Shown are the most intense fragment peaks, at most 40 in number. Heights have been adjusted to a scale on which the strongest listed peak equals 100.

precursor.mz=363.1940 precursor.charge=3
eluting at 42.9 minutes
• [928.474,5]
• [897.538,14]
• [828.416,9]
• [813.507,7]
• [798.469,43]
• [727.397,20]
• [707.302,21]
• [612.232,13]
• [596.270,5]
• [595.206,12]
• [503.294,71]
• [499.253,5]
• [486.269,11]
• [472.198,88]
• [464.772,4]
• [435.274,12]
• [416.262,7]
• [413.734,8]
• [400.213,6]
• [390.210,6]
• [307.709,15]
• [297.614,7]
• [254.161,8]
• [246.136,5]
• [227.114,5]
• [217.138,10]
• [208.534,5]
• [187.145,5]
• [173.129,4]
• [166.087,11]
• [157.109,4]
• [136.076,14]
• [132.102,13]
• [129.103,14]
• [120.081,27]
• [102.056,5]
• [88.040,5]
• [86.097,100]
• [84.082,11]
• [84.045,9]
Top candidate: RPCDISRQL
Confidence: 99%
Formula: C44H78N16O14S
Theoretical neutral mass: 1086.5604 Da
Error: -0.2 ppm
Matched intensity: 50%
Bonds covered: 6 of 8
Stretches of unproven order: R1-P2, C3-D4
Peaks accounted for: immonium Q-NH3 (84.045) | immonium L/I (86.097) | immonium D (88.040) | y1 (132.102) | b2 (254.161) | y3 (416.262) | b4 (472.198) | y4-NH3 (486.269) | y4 (503.294) | b7 (828.416)

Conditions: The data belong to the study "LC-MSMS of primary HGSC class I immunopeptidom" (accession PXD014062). Sampled organism(s): Homo sapiens. Tumor homogenized in CHAPS lysis buffer; MHC class I peptides immunoprecipitated with W6/32 antibody beads, dried; nano-LC C18 56-min gradient on Q Exactive HF, data-dependent top-20 MS/MS. Sample conditions: material: ovarian tumor tissue; clinical group: high-grade serous ovarian carcinoma; extract: MHC class I immunoprecipitated peptides (W6/32). The samples were not digested with a protease. The peptides were measured on Q Exactive HF.